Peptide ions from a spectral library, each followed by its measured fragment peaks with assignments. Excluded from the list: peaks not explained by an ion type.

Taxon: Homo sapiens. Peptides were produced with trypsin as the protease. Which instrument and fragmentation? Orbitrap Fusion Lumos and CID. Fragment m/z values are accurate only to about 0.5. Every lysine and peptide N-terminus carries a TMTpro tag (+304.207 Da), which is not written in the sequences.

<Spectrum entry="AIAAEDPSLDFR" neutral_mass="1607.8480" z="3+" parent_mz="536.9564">
<mz_array>245.13 322.10 367.93 425.46 437.05 438.09 486.71 489.25 525.39 531.22 560.24 586.86 631.30 637.15 734.34 760.45 849.37 875.38</mz_array>
<intensity_array>1185 1182 9999 2983 978 2138 984 1551 2154 2346 3518 333 2588 731 3637 806 1081 2180</intensity_array>
<ann>"b2^2" "y2" "y6^2" "y7^2" "y3" "b6^2" "b7^2" "b2" "y9^2" "precursor-H2O^3" "b3" "b9^2" "b4" "y5" "y6" "b5" "y7" "b6"</ann>
</Spectrum>
Confidence: 0.99

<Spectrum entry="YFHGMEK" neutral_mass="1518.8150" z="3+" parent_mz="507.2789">
<mz_array>376.63 405.21 451.19 452.04 453.15 468.09 470.71 501.27 535.22 580.28 581.34 615.23 616.31 711.30 752.30 768.27 769.29</mz_array>
<intensity_array>6845 9999 3488 722 1390 602 3315 3308 3354 4348 455 5263 480 1811 878 5698 1207</intensity_array>
<ann>"b3^2" "b4^2" "y1" "y1 13C" "y5^2" "b1" "b5^2" "precursor-H2O^3" "b6^2" "y2" "y2 13C" "b2" "b2 13C" "y3" "b3" "y4" "y4 13C"</ann>
</Spectrum>
Confidence: 0.99

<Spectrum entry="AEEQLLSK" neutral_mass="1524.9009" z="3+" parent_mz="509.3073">
<mz_array>326.15 381.70 438.23 451.19 452.13 494.74 503.17 538.31 633.28 651.35 652.36 762.29 763.26 875.35 876.41</mz_array>
<intensity_array>536 416 4611 2423 225 9369 3022 9999 257 1001 126 790 183 756 220</intensity_array>
<ann>"y3^2" "b4^2" "b5^2" "y1" "y1 13C" "b6^2" "precursor-H2O^3" "y2 or b7^2" "y3-H2O" "y3" "y3 13C" "b4" "b4 13C" "b5" "b5 13C"</ann>
</Spectrum>
Confidence: 0.99

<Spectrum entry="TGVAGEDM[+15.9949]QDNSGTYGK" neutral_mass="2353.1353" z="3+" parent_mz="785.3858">
<mz_array>508.10 508.95 562.28 605.37 633.36 662.78 671.32 763.62 819.48 829.30 832.88 842.53 898.47</mz_array>
<intensity_array>6875 1496 1202 1523 1200 839 4246 9999 1201 1258 998 2760 810</intensity_array>
<ann>"y2" "y2 13C" "b3" "b9^2 or a4" "b4" "b10^2" "y3" "b12^2" "b6" "y5" "y12^2" "b14^2" "y6-H2O"</ann>
</Spectrum>
Confidence: 0.99